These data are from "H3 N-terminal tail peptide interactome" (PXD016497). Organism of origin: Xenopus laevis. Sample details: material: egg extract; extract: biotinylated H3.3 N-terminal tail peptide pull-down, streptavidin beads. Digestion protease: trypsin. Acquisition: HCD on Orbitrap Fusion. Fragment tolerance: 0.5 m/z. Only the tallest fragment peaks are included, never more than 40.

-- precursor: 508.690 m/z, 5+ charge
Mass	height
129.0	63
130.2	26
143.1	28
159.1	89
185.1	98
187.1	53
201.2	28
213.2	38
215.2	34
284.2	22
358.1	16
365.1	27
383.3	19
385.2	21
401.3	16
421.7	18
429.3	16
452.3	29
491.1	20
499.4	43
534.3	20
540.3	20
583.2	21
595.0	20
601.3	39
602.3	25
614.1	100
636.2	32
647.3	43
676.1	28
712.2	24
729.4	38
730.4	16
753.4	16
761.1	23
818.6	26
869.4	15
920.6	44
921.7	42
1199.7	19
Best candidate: VISTLSVGFDHLALDEIKQRGIK
Confidence: confident
Other candidates: n/a
Modifications: none | Chemical formula: C114H191N31O34 | Share of listed intensity explained: 64% | Backbone bonds with an ion: 12 of 22 | Observed mass: 2538.414 Da
Peak assignments: 159.1 = y3++; 729.4 = y6; 365.1 = y6++; 421.7 = y7++; 1199.7 = y10; 636.2 = y11++; 761.1 = y13++; 818.6 = y14++; 595.0 = y15+++; 920.6 = y16++; 614.1 = y16+++; 676.1 = y18+++; 213.2 = b2; 401.3 = b4; 129.0 = y1-H2O; 712.2 = y6-NH3; 383.3 = b4-H2O; 185.1 = a2; 583.2 = b6-H2O or y5-H2O; 601.3 = y5 or b6; 647.3 = y17+++ or b18+++; 730.4 = y6 M+1